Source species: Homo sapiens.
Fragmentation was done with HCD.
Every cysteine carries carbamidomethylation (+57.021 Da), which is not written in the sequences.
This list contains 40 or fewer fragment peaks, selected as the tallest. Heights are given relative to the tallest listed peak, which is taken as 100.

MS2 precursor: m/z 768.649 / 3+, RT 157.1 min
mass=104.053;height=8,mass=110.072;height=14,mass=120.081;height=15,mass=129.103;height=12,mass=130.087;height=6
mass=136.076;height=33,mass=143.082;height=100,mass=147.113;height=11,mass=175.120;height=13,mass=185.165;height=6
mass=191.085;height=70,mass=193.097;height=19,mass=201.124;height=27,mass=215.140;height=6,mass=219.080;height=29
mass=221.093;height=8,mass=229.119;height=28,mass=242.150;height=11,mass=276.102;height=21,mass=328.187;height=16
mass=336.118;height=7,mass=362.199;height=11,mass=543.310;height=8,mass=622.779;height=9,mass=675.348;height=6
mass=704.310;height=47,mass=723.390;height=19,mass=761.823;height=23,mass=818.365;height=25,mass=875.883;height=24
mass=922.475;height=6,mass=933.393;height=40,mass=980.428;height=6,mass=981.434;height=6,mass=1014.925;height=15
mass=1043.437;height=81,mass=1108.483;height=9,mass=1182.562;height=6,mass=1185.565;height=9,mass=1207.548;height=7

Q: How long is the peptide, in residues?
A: Peptide length = 20 residues.

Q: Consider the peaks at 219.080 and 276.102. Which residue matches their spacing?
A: Observed difference: 57.022. Matching residue: glycine (G). Residue mass: 57.021.

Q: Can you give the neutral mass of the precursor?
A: Result 2302.925 Da; calc: (m/z − 1.00728) × 3.

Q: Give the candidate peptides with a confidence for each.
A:
1. SMGYDDLDYGMMSDYGTARR	0.99

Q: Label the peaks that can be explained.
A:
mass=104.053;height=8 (imm. M),mass=110.072;height=14 (n/a),mass=120.081;height=15 (n/a),mass=129.103;height=12 (n/a),mass=130.087;height=6 (n/a)
mass=136.076;height=33 (imm. Y),mass=143.082;height=100 (n/a),mass=147.113;height=11 (n/a),mass=175.120;height=13 (y1),mass=185.165;height=6 (n/a)
mass=191.085;height=70 (a2),mass=193.097;height=19 (int. GY-CO),mass=201.124;height=27 (int. DL-CO),mass=215.140;height=6 (n/a),mass=219.080;height=29 (b2)
mass=221.093;height=8 (int. GY),mass=229.119;height=28 (int. DL),mass=242.150;height=11 (n/a),mass=276.102;height=21 (b3),mass=328.187;height=16 (n/a)
mass=336.118;height=7 (int. GYD),mass=362.199;height=11 (y6^2),mass=543.310;height=8 (n/a),mass=622.779;height=9 (y11^2),mass=675.348;height=6 (n/a)
mass=704.310;height=47 (y12^2),mass=723.390;height=19 (y6),mass=761.823;height=23 (y13^2),mass=818.365;height=25 (y14^2),mass=875.883;height=24 (y15^2)
mass=922.475;height=6 (n/a),mass=933.393;height=40 (y16^2),mass=980.428;height=6 (n/a),mass=981.434;height=6 (n/a),mass=1014.925;height=15 (y17^2)
mass=1043.437;height=81 (y18^2),mass=1108.483;height=9 (n/a),mass=1182.562;height=6 (n/a),mass=1185.565;height=9 (n/a),mass=1207.548;height=7 (n/a)

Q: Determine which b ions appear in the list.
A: b2 and b3.

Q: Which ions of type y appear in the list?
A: y1, y6, y11, y12, y13, y14, y15, y16, y17 and y18.